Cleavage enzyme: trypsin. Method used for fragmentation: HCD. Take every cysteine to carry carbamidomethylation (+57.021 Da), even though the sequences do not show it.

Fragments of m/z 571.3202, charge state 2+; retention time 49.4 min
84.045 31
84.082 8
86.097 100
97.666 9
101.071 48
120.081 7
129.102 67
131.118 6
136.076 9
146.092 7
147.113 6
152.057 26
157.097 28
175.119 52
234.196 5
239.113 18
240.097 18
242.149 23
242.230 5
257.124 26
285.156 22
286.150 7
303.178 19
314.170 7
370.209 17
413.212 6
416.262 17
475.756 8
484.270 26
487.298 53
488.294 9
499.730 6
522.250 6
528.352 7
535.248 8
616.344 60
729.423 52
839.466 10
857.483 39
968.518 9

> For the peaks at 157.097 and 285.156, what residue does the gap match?
A residue mass of 128.059, that of glutamine (Q), matches the observed gap of 128.059.

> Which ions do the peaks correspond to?
84.05 E-H2O immonium
86.10 L/I immonium
101.07 Q immonium
129.10 a1
157.10 b1
175.12 y1
242.15 internal QL
257.12 internal QQ
285.16 b2
286.15 y2-NH3
303.18 y2
314.17 internal LEA
370.21 internal QQL
413.21 b3
416.26 y3
484.27 y8-H2O++
487.30 y4
616.34 y5
729.42 y6
839.47 b7
857.48 y7
968.52 y8-NH3

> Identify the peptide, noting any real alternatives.
[+43.0058]-IQQLEALQR, near certain